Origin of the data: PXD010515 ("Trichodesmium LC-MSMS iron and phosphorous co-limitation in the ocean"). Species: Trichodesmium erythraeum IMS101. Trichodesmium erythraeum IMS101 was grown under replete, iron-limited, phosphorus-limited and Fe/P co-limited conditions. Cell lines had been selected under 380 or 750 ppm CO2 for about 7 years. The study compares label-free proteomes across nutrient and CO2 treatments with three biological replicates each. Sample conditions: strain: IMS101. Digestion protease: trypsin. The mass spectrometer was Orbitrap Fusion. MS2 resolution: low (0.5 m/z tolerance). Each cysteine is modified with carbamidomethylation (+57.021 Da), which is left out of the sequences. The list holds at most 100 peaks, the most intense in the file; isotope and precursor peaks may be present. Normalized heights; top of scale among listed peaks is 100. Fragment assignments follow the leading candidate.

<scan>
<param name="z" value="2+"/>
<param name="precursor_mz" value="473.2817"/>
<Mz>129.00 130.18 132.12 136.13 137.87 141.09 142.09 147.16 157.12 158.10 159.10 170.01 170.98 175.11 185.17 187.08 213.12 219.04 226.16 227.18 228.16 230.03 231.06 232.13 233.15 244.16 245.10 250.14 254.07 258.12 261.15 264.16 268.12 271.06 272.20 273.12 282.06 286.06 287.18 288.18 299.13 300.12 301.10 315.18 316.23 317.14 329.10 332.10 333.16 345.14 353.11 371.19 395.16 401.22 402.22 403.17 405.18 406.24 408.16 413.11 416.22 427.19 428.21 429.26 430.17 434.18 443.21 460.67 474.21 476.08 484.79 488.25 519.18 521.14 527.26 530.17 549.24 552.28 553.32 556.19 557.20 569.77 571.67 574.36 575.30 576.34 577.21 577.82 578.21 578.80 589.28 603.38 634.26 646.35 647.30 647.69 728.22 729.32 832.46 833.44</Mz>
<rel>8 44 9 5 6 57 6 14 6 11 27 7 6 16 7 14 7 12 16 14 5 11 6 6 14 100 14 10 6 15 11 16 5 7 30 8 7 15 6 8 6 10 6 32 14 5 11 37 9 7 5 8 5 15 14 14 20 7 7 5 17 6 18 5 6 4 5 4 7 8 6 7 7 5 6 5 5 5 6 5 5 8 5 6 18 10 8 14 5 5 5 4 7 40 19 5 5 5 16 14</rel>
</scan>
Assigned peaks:
244.16	y2
646.35	y6
315.18	y3
272.20	a2
159.10	imm W
647.30	y6 M+1
575.30	y5
428.21	y4
226.16	y2-18
832.46	y7
147.16	y1
300.12	b2
371.19	b3
282.06	b2-18
353.11	b3-18
429.26	y4 M+1
603.38	a5
Call: IWAFIAPK (99%)
Modifications: none
Elemental formula: C49H72N10O9
Explained intensity: 32%
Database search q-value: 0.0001
Species: Trichodesmium erythraeum
Order taken from the database: none